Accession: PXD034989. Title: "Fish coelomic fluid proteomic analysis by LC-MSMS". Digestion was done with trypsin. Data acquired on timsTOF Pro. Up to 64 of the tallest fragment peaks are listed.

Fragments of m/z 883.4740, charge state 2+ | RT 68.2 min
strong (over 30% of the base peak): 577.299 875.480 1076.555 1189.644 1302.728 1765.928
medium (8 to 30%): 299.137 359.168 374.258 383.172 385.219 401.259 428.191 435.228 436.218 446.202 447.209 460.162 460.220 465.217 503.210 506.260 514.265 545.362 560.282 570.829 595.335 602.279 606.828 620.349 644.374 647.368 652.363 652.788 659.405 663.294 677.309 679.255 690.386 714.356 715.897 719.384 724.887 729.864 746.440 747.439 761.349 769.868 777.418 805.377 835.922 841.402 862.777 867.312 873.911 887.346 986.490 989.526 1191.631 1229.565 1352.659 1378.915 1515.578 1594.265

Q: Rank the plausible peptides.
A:
* AASSFILSNESNTALLK (prob. 0.99)

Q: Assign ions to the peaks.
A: 545.362 is y5, 659.405 is y6, 746.440 is y7, 875.480 is y8, 989.526 is y9, 1076.555 is y10, 1189.644 is y11, 595.335 is y11++, 1302.728 is y12, 577.299 is b6, 690.386 is b7, 777.418 is b8, 299.137 is b4-H2O, 446.202 is b5-H2O, 1765.928 is precursor

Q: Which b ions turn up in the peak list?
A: b6, b7 and b8.

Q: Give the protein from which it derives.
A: Karyopherin (importin) beta 3 (A0A8C2L7G1, Cyprinus carpio), residues 195 to 211; number of other genes with the same peptide: 10.

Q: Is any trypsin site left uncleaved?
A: Missed sites: 0.